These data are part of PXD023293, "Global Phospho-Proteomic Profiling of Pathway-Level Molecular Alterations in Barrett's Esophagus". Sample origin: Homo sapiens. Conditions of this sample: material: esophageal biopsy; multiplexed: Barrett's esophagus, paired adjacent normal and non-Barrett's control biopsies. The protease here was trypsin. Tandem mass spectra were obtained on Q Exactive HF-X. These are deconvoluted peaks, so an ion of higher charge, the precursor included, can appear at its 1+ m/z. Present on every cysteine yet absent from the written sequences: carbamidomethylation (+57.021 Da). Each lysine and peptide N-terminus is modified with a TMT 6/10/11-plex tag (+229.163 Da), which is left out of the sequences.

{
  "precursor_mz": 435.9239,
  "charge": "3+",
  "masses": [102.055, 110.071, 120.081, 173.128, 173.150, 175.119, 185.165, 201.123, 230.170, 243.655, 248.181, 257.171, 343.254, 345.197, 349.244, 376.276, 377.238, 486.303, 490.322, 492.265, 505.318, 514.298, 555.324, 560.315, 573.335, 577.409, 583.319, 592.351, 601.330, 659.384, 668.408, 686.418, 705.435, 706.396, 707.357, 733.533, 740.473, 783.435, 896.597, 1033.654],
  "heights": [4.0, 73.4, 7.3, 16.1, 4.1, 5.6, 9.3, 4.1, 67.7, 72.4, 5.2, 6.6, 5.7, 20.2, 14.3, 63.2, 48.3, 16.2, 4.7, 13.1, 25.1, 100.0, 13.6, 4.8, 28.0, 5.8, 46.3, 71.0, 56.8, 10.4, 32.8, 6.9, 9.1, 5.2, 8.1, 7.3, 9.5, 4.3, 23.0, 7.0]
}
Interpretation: IFSESHK (0.95)
PTMs: only the fixed ones
Molecular formula: C54[13C]8H98N12[15N]2O16
Theoretical neutral mass: 1304.7494 Da
Precursor error: +0.3 ppm
Cleavages seen: 5 of 6
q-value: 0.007
Residues whose order the peaks leave open: S3-E4
Assignments: 102.055 E immonium; 110.071 H immonium; 120.081 F immonium; 230.170 tag ion; 257.171 y2(2+); 343.254 b1; 376.276 y1; 490.322 b2; 706.396 b4